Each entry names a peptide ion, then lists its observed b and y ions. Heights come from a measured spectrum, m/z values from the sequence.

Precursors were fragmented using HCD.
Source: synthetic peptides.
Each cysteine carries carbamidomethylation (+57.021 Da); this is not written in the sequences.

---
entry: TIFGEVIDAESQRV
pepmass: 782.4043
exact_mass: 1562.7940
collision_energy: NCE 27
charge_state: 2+
peaks:
  - [917.469, 999, "y_8"]
  - [804.385, 771, "y_7"]
  - [215.139, 552, "b_2"]
  - [1349.670, 498, "y_12"]
  - [1016.537, 479, "y_9"]
  - [1202.601, 448, "y_11"]
  - [675.338, 333, "y_12 2+"]
  - [689.358, 277, "y_6"]
  - [489.278, 181, "y_4"]
  - [548.271, 161, "b_5"]
  - [618.321, 153, "y_5"]
  - [647.340, 143, "b_6"]
  - [362.207, 116, "b_3"]
  - [1145.580, 110, "y_10"]
  - [274.187, 74, "y_2"]
  - [419.229, 63, "b_4"]
  - [723.865, 59, "b_13 2+"]
  - [402.246, 50, "y_3"]
  - [760.424, 42, "b_7"]

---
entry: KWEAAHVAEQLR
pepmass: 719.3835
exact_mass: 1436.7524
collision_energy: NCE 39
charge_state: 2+
peaks:
  - [852.469, 999, "y_7"]
  - [1123.585, 966, "y_10"]
  - [616.341, 883, "y_5"]
  - [715.410, 852, "y_6"]
  - [994.543, 850, "y_9"]
  - [923.506, 635, "y_8"]
  - [175.119, 521, "y_1"]
  - [1309.665, 356, "y_11"]
  - [416.262, 340, "y_3"]
  - [426.738, 232, "y_7 2+"]
  - [545.304, 160, "y_4"]
  - [655.336, 155, "y_11 2+"]
  - [315.182, 133, "b_2"]
  - [288.203, 112, "y_2"]
  - [723.357, 103, "b_6"]
  - [444.224, 96, "b_3"]
  - [562.296, 80, "y_10 2+"]
  - [462.257, 76, "y_8 2+"]
  - [497.775, 76, "y_9 2+"]
  - [822.426, 61, "b_7"]
  - [515.261, 56, "b_4"]
  - [586.298, 50, "b_5"]
  - [1022.505, 48, "b_9"]
  - [511.756, 24, "b_9 2+"]
  - [362.182, 19, "b_6 2+"]

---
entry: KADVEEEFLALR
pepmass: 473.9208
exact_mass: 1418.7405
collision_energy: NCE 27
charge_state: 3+
peaks:
  - [359.240, 999, "y_3"]
  - [472.324, 848, "y_4"]
  - [619.393, 510, "y_5"]
  - [801.362, 501, "b_7"]
  - [672.320, 288, "b_6"]
  - [948.431, 246, "b_8"]
  - [543.277, 214, "b_5"]
  - [288.203, 190, "y_2"]
  - [414.235, 144, "b_4"]
  - [175.119, 125, "y_1"]
  - [748.435, 107, "y_6"]
  - [236.666, 89, "y_4 2+"]
  - [310.200, 86, "y_5 2+"]
  - [315.166, 31, "b_3"]
  - [877.478, 27, "y_7"]
  - [401.185, 18, "b_7 2+"]
  - [1061.515, 14, "b_9"]
  - [180.124, 11, "y_3 2+"]
  - [200.139, 10, "b_2"]
  - [336.664, 10, "b_6 2+"]
  - [272.142, 9, "b_5 2+"]
  - [1132.552, 3, "b_10"]
  - [374.721, 2, "y_6 2+"]
  - [646.330, 2, "y_11 2+"]
  - [1006.520, 2, "y_8"]

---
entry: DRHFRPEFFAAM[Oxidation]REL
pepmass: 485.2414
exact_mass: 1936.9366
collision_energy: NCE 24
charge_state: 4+
peaks:
  - [616.802, 999, "b_9 2+"]
  - [543.267, 994, "b_8 2+"]
  - [652.320, 602, "b_10 2+"]
  - [635.318, 515, "y_5"]
  - [564.281, 395, "y_4"]
  - [469.733, 181, "b_7 2+"]
  - [706.355, 170, "y_6"]
  - [318.163, 162, "y_5 2+"]
  - [602.955, 107, "b_14 3+"]
  - [417.246, 99, "y_3"]
  - [687.839, 86, "b_11 2+"]
  - [353.681, 65, "y_6 2+"]
  - [362.514, 57, "b_8 3+"]
  - [132.102, 37, "y_1"]
  - [435.216, 36, "b_10 3+"]
  - [411.537, 28, "b_9 3+"]
  - [282.644, 28, "y_4 2+"]
  - [559.940, 22, "b_13 3+"]
  - [427.215, 17, "y_7 2+"]
  - [313.491, 11, "b_7 3+"]
  - [458.895, 7, "b_11 3+"]
  - [853.424, 6, "y_7"]
  - [272.135, 5, "b_2"]
  - [356.686, 4, "b_5 2+"]
  - [261.145, 3, "y_2"]
  - [409.194, 2, "b_3"]

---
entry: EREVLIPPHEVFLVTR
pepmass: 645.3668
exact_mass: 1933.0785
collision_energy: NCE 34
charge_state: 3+
peaks:
  - [740.430, 999, "b_6"]
  - [627.346, 559, "b_5"]
  - [597.835, 476, "y_10 2+"]
  - [863.499, 365, "y_7"]
  - [734.456, 285, "y_6"]
  - [1097.610, 247, "y_9"]
  - [1000.557, 206, "y_8"]
  - [635.388, 201, "y_5"]
  - [500.782, 180, "y_8 2+"]
  - [419.245, 141, "b_7 2+"]
  - [549.309, 139, "y_9 2+"]
  - [175.119, 114, "y_1"]
  - [600.822, 110, "b_10 2+"]
  - [514.262, 96, "b_4"]
  - [536.301, 88, "b_9 2+"]
  - [1194.663, 78, "y_10"]
  - [488.319, 65, "y_4"]
  - [370.719, 51, "b_6 2+"]
  - [650.356, 43, "b_11 2+"]
  - [375.235, 34, "y_3"]
  - [314.177, 28, "b_5 2+"]
  - [837.483, 28, "b_7"]
  - [276.167, 24, "y_2"]
  - [723.891, 21, "b_12 2+"]
  - [415.194, 20, "b_3"]
  - [286.151, 19, "b_2"]
  - [467.771, 19, "b_8 2+"]
  - [1071.595, 15, "b_9"]
  - [780.433, 7, "b_13 2+"]
  - [934.536, 7, "b_8"]

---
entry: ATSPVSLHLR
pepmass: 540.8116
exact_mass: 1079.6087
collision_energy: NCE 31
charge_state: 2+
peaks:
  - [411.253, 999, "y_7 2+"]
  - [821.499, 697, "y_7"]
  - [625.378, 669, "y_5"]
  - [454.769, 570, "y_8 2+"]
  - [908.531, 334, "y_8"]
  - [724.446, 245, "y_6"]
  - [425.262, 138, "y_3"]
  - [538.346, 110, "y_4"]
  - [173.092, 83, "b_2"]
  - [175.119, 70, "y_1"]
  - [288.203, 61, "y_2"]
  - [362.727, 58, "y_6 2+"]
  - [505.293, 43, "y_9 2+"]
  - [313.193, 22, "y_5 2+"]
  - [1009.579, 18, "y_9"]
  - [357.177, 9, "b_4"]
  - [793.420, 5, "b_8"]

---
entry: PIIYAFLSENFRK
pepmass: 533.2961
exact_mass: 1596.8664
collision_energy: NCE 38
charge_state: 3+
peaks:
  - [780.400, 999, "y_6"]
  - [211.144, 631, "b_2"]
  - [893.484, 367, "y_7"]
  - [564.325, 297, "y_4"]
  - [324.228, 294, "b_3"]
  - [558.329, 242, "b_5"]
  - [693.368, 241, "y_5"]
  - [1111.589, 240, "y_9"]
  - [1040.552, 205, "y_8"]
  - [487.292, 130, "b_4"]
  - [1274.653, 106, "y_10"]
  - [390.704, 105, "y_6 2+"]
  - [347.188, 96, "y_5 2+"]
  - [705.397, 92, "b_6"]
  - [694.372, 91, "y_11 2+"]
  - [447.246, 88, "y_7 2+"]
  - [556.298, 83, "y_9 2+"]
  - [147.113, 82, "y_1"]
  - [520.780, 71, "y_8 2+"]
  - [637.830, 70, "y_10 2+"]
  - [303.214, 42, "y_2"]
  - [1387.737, 15, "y_11"]
  - [282.666, 14, "y_4 2+"]